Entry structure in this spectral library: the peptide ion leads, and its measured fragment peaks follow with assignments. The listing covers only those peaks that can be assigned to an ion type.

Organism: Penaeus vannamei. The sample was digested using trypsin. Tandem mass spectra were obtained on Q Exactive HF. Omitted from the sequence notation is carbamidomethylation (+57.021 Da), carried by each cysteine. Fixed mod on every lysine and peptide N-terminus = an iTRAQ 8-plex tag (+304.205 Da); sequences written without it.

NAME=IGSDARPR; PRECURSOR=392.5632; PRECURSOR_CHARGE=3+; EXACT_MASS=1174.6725
250.158   999 y4^2 / 175.120   216 y1 / 272.171   139 y2 / 677.369   126 b4 / 418.292   89 b1 / 112.087   69 imm(R-NH3) / 741.368   47 y7-NH3 / 475.314   44 b2
482.286   39 y4-NH3
Reliability: highly likely, 95%

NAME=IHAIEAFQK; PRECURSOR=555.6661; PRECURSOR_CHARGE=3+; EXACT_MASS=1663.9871
110.071   999 imm(H) / 278.179   773 b2^2 / 313.698   666 b3^2 / 451.315   569 y1 / 418.293   454 b1 / 434.761   320 b5^2 / 470.280   202 b6^2 / 562.349   160 y2-NH3
626.390   129 b3 / 370.240   127 b4^2 / 579.374   125 y2 / 102.055   105 imm(E) / 726.444   92 y3 / 101.071   78 imm(Q) / 797.486   70 y4
Reliability: almost certain, 99%

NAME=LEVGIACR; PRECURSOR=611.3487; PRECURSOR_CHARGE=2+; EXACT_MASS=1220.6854
175.119   999 y1 / 804.405   438 y7 / 418.293   411 b1 / 675.362   342 y6 / 576.295   238 y5 / 547.333   215 b2 / 158.093   211 y1-NH3 / 703.427   203 b4
318.120   144 y2-NH3 / 389.158   130 y3-NH3 / 112.087   103 imm(R-NH3)
Reliability: almost certain, 98%